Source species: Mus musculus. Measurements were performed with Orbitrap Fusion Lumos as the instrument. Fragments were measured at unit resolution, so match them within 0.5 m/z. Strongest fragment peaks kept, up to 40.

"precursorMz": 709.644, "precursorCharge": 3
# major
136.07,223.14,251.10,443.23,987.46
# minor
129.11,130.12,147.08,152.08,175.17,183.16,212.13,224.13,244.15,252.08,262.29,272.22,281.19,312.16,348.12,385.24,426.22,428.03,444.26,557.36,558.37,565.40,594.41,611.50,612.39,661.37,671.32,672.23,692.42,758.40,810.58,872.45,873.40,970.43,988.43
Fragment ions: no assignments
Top candidate: unknown
Precursor neutral mass: 2125.910 Da